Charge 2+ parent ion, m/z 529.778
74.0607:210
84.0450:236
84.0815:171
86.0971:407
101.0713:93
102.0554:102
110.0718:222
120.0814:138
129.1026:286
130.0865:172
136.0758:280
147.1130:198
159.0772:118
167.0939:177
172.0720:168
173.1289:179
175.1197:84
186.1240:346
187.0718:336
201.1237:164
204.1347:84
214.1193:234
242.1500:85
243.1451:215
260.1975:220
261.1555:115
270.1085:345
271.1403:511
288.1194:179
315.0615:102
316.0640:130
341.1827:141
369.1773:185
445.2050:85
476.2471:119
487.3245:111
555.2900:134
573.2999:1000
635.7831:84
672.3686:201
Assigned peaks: 147.1130 [y(1)], 204.1347 [y(2)], 261.1555 [y(3)], 476.2471 [y(6)], 573.2999 [y(7)], 672.3686 [y(8)], 187.0718 [b(2)], 288.1194 [b(3)], 129.1026 [y(1)-H2O], 130.0865 [y(1)-NH3], 186.1240 [y(2)-H2O], 243.1451 [y(3)-H2O], 555.2900 [y(7)-H2O], 270.1085 [b(3)-H2O], 369.1773 [b(4)-H2O], 159.0772 [a(2)], 74.0607 [T immonium], 84.0450 [E-H2O immonium], 84.0815 [K-NH3 immonium], 102.0554 [E immonium]
Peptide matches:
1. GETVVPGGTGGK: 0.99
PTMs: none
Theoretical neutral mass: 1057.5404 Da
Explained intensity: 57%
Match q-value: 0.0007
Protein match: Em-like protein GEA6 (EM6, Q02973)
Residues: 17-28

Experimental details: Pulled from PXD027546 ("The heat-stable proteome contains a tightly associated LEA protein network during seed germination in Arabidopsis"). Sample from Arabidopsis thaliana. The study follows Arabidopsis seed germination over 72 hours, from dry seed through 24, 36, 48, 60 and 72 hours after imbibition. It focuses on the heat-stable proteome, including late embryogenesis abundant proteins, alongside primary metabolites. Three biological replicates per time point were used for proteomics. Recorded for this sample: strain: Col-0; genotype: wild type; extract: heat-stable protein fraction. Protease for the digest: trypsin. The instrument was Q Exactive HF, and the fragmentation method was HCD.